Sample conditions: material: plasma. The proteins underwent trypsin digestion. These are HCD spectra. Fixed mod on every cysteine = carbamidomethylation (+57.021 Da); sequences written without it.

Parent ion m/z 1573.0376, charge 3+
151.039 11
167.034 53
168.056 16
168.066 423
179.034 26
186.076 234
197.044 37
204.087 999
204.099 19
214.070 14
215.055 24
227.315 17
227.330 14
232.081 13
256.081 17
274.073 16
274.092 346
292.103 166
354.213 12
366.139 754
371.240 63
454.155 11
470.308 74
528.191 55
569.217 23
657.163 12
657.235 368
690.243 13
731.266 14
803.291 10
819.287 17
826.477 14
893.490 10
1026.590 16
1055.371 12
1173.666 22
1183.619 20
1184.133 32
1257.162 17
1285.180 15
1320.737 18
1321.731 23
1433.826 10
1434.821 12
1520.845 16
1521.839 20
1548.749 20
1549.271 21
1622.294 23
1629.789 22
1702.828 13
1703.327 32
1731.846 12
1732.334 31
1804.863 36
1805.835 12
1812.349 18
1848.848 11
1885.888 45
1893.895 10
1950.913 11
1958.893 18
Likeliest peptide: VSNQTLSLFFTVLQDVPVR with an N-glycan of about 2554 Da, composition not settled
Estimated probability: 90%
Annotated peaks: 371.240 is y3 | 470.308 is y4 | 826.477 is y7 | 1026.590 is y9 | 1173.666 is y10 | 1320.737 is y11 | 1433.826 is y12 | 1520.845 is y13 | 354.213 is y3-NH3 | 168.066 is ox HexNAc-2H2O | 186.076 is ox HexNAc-H2O | 204.087 is ox HexNAc | 274.092 is ox NeuAc-H2O | 292.103 is ox NeuAc | 366.139 is ox HexHexNAc | 528.191 is ox Hex2HexNAc | 657.235 is ox HexHexNAcNeuAc | 1183.619 is Y1 2+ | 1285.180 is Y2 2+ | 1321.731 is y11 13C | 1434.821 is y12 13C | 1521.839 is y13 13C